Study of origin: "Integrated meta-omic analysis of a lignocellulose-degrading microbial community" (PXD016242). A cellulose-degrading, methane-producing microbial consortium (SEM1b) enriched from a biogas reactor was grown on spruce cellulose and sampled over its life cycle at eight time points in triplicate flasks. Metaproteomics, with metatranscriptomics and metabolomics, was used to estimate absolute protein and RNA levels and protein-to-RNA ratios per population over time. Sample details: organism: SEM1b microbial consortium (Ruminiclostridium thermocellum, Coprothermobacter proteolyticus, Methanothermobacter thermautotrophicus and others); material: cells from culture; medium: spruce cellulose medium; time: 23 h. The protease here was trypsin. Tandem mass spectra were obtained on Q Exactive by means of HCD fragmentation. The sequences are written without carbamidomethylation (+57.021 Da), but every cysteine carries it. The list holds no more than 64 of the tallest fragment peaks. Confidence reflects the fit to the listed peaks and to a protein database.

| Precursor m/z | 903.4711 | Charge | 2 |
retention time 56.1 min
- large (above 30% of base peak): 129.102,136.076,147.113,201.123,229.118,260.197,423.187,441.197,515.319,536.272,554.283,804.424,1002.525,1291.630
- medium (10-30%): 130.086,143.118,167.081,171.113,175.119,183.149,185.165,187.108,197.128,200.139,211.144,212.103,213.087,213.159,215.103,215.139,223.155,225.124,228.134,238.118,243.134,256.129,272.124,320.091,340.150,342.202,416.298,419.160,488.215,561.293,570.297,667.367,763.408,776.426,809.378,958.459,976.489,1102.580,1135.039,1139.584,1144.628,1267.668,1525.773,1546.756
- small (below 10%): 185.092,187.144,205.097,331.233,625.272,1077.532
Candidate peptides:
- [Gln->pyro-Glu]-QLDTLLHPNFEPSALK 90%
Modifications: cyclisation to pyroglutamate on the N-terminus
Molecular formula: C83H128N20O25
Precursor mass error: -4.6 ppm
Share of listed intensity explained: 65%
Cleavages seen: 10 of 15
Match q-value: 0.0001
Protein match: Pyruvate, phosphate dikinase (Cthe_1308, A3DF11)
Protein positions: 371-386
Protein's organism: Acetivibrio thermocellus
Neutral mass: 1804.928 Da
Residues the ladder does not order: Q1-L2, P8-E11, P12-S13
Annotated peaks: 129.102 is y1-18, 130.086 is y1-17, 147.113 is y1, 167.081 is int PS-18, 185.092 is int PS, 187.144 is int TL-28, 197.128 is a2, 201.123 is int LD-28, 212.103 is int PN, 215.139 is int TL, 225.124 is b2, 229.118 is int LD, 238.118 is int PSA-18, 256.129 is int PSA, 260.197 is y2, 331.233 is y3, 340.150 is b3, 423.187 is b4-18, 441.197 is b4, 488.215 is int PNFE, 515.319 is y5, 536.272 is b5-18, 554.283 is b5, 561.293 is y10-18^2+, 570.297 is y10^2+, 667.367 is b6, 776.426 is a7, 804.424 is b7, 1002.525 is y9, 1139.584 is y10, 1291.630 is b11, 1546.756 is b14